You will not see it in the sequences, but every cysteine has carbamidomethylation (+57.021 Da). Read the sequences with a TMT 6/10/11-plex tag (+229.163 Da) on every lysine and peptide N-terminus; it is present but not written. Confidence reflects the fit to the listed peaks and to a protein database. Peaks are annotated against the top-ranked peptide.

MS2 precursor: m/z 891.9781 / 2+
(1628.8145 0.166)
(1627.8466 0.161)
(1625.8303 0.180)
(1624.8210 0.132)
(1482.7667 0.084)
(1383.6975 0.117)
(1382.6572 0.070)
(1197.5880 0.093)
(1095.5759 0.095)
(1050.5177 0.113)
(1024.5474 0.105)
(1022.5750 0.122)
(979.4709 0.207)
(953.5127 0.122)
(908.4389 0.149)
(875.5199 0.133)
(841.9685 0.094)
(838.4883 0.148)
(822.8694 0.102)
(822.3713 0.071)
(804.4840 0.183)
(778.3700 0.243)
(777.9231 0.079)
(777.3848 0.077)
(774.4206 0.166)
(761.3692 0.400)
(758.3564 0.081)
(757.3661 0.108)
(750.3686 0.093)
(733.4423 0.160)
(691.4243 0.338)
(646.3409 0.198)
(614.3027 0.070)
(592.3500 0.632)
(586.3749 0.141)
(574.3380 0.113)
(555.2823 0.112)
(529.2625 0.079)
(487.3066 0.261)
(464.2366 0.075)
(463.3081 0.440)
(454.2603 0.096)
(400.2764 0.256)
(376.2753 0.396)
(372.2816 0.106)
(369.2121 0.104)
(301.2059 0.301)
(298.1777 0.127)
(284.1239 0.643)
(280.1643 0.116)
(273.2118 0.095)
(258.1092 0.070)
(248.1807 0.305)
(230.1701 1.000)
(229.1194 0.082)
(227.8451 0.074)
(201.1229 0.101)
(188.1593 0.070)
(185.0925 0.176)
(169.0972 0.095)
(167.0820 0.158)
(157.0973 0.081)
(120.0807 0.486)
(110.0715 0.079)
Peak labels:
immonium F	120.0807
whole tag	230.1701
a1	273.2118
b1	301.2059
a2	372.2816
y1	376.2753
b2	400.2764
y2	487.3066
y3	586.3749
b4	646.3409
y4	733.4423
b5	761.3692
y5	804.4840
y6	875.5199
b6	908.4389
b7	979.4709
y7	1022.5750
b8	1050.5177
b9	1197.5880
y10	1383.6975
y11	1482.7667
Rank 1: AVMDDFAAFVE[-18.0106]K (prob. 0.90)
Mods: dehydration on E11 | Molecular formula: C77[13C]8H129N15[15N]2O22S | Theoretical neutral mass: 1781.9428 Da | Protein: Albumin (ALB, P02768) | Neutral mass: 1781.942 Da

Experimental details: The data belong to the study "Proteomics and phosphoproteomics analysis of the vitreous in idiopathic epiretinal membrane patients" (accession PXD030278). Species sampled: Homo sapiens. Recorded for this sample: material: vitreous humor. Proteins were subjected to digestion with trypsin. MS/MS on Orbitrap Exploris 480, fragmentation by HCD.